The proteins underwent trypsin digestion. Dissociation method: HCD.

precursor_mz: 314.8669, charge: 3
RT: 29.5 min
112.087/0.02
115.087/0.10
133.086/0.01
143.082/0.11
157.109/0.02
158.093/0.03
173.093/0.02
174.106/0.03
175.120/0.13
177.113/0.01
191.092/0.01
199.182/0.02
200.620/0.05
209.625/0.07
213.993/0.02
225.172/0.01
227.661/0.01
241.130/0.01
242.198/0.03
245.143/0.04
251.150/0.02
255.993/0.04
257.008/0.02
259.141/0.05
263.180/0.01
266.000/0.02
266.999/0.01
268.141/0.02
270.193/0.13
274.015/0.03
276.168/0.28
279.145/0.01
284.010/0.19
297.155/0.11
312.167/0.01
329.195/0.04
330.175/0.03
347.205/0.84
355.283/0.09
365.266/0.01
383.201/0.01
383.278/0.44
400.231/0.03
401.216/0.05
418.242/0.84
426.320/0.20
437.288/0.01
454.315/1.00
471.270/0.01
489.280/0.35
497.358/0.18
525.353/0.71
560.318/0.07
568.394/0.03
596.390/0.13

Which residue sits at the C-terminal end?
That is arginine (R).

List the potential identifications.
1. RLLAAAATR	very high, 99%

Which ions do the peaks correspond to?
imm. R-NH3 112.087, internal AA-CO 115.087, internal AA 143.082, y(1)-H2O 157.109, y(1)-NH3 158.093, internal AT 173.093, y(3)++ 174.106, y(1) 175.120, y(4)-H2O++ 200.620, y(4)++ 209.625, b(4)++ 227.661, a(2) 242.198, y(5)++ 245.143, y(2)-NH3 259.141, b(5)++ 263.180, b(2) 270.193, y(2) 276.168, y(3)-H2O 329.195, y(3)-NH3 330.175, y(3) 347.205, a(3) 355.283, b(3)-H2O 365.266, b(3) 383.278, y(4)-H2O 400.231, y(4)-NH3 401.216, y(4) 418.242, a(4) 426.320, b(4)-NH3 437.288, b(4) 454.315, y(5)-H2O 471.270, y(5) 489.280, a(5) 497.358, b(5) 525.353, y(6) 560.318, a(6) 568.394, b(6) 596.390